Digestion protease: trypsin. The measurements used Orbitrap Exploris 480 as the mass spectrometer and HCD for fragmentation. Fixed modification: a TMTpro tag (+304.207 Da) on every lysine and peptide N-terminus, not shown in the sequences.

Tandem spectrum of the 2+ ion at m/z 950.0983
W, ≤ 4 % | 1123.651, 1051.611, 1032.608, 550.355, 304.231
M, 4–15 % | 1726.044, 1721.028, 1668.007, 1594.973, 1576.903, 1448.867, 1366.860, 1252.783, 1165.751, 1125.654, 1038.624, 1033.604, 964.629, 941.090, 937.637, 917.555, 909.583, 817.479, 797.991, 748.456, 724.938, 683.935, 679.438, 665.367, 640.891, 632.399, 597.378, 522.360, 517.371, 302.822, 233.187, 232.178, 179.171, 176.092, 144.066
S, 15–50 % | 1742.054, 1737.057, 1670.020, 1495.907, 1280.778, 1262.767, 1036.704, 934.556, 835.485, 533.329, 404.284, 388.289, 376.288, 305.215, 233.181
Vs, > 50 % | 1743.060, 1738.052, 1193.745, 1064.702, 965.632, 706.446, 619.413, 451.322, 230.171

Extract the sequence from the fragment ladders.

With m/z 950.0983 and charge 2+, the precursor has a neutral mass of 1898.182 Da.

The y series goes from the C-terminus, and its starting value is water plus a proton (19.018):
y1 451.322: +432.304 = K(+304.21)
y2 522.360: +71.038 = A
y3 619.413: +97.053 = P
y4 706.446: +87.033 = S
y5 835.485: +129.039 = E
y6 934.556: +99.071 = V
y7 1366.860: +432.304 = K(+304.21)
y8 1495.907: +129.047 = E
MH+ - last y ion: 403.28 = V with the terminal +304.21

In the b series, reading runs from the N-terminus and begins at a proton (1.007):
b1 404.284: +403.277 = V with the terminal +304.21
b2 533.329: +129.045 = E
b3 965.632: +432.303 = K(+304.21)
b4 1064.702: +99.070 = V
b5 1193.745: +129.043 = E
b6 1280.778: +87.033 = S
b8 1448.867: +168.089 = a gap that fits A + P (order open)
Step from the final b ion to the whole peptide (MH+ - H2O): 432.31 = K(+304.21)

The peptide comes out as VEKVESPAK, calculated mass 1898.166 Da.

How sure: very high, 99%
What each peak is: {"intact tag": 305.215, "a1": 376.288, "b1": 404.284, "y1": 451.322, "y2": 522.360, "b2": 533.329, "b5 2+": 597.378, "y3": 619.413, "b6 2+": 640.891, "y7 2+": 683.935, "y4": 706.446, "b8 2+": 724.938, "y8 2+": 748.456, "y5-H2O": 817.479, "y5": 835.485, "y6": 934.556, "a3": 937.637, "prec-H2O 2+": 941.090, "b3": 965.632, "a4": 1036.704, "b4": 1064.702, "a5": 1165.751, "b5": 1193.745, "a6": 1252.783, "b6-H2O": 1262.767, "b6": 1280.778, "y7": 1366.860, "b8": 1448.867, "y8": 1495.907}